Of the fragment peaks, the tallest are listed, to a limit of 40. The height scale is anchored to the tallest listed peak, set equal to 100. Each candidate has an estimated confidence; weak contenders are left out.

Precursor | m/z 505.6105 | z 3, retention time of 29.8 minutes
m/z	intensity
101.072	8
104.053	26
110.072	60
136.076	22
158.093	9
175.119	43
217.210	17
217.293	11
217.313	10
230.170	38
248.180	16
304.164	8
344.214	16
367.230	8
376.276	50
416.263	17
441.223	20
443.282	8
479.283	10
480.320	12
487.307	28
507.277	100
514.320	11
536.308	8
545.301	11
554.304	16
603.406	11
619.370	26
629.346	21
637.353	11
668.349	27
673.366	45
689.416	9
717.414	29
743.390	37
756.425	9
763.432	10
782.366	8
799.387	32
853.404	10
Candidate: [TMT6plex]-VNADNVGAEALGR [0.98]
Elemental formula: C60[13C]4H108N19[15N]O22
Precursor mass error: +3.0 ppm
Protein: Hemoglobin subunit beta-2 (P11517)
Residues: 19-31
Protein's organism: Rattus norvegicus
Observed mass: 1513.810 Da
Residues the ladder does not order: V1-N2, G7-A8, A10-G12
Peak labels:
  673.366 y7
  175.119 y1
  230.170 intact tag
  743.390 b5
  629.346 b4
  416.263 y4
  545.301 y5
  514.320 b3
  158.093 y1-NH3
  443.282 b2
Probable co-eluting peptide: [TMT6plex]-NYPIMNLHER, charge 3, m/z 505.94; its peaks: y2 304.164, y3 441.223, b2 507.277, y4 554.304, y5 668.349, b4 717.414, y6 799.387

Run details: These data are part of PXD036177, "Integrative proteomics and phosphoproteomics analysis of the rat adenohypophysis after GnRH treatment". Taxonomy: Rattus norvegicus. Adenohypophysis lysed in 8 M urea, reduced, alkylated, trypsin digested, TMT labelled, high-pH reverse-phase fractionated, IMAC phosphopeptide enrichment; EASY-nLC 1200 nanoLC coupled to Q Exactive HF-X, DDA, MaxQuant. The sample: material: adenohypophysis; multiplexed conditions: negative control and GnRH (gonadorelin) treated. Peptides were generated by digestion with trypsin. Fragmentation mode: HCD.